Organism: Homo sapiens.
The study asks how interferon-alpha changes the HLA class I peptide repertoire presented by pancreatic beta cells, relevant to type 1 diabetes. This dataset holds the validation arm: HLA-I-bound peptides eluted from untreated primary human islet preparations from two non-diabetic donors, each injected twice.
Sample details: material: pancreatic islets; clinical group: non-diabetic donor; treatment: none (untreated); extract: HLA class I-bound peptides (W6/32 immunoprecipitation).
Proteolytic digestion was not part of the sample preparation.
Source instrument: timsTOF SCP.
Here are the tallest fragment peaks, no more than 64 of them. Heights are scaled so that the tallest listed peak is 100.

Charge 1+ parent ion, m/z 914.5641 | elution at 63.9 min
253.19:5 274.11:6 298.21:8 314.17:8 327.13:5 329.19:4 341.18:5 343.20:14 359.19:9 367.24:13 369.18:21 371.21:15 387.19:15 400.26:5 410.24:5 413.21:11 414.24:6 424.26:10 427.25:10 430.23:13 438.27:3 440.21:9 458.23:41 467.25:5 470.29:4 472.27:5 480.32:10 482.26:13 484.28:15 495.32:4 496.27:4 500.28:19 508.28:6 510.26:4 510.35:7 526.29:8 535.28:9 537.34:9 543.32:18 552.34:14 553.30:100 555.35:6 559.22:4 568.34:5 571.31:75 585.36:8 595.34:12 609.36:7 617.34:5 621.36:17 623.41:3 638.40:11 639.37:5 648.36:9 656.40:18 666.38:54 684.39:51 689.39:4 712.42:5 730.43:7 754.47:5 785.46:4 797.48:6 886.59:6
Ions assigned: 617.34 y6, 730.43 y7, 298.21 b3, 427.25 b4, 484.28 b5, 571.31 b6, 684.39 b7, 797.48 b8, 470.29 y5-H2O, 712.42 y7-H2O, 553.30 b6-H2O, 666.38 b7-H2O, 543.32 a6, 656.40 a7, 274.11 internal-EGS, 387.19 internal-IEGS
Rank 1: ALIEGSLLV
Posterior probability: 99%
Modified residues: none
Mass error: +9.2 ppm
Protein match: Intraflagellar transport protein 140 homolog (IFT140, Q96RY7)
Species: Homo sapiens
Precursor neutral mass: 913.557 Da
Order not fixed by the main ion series: A1-L2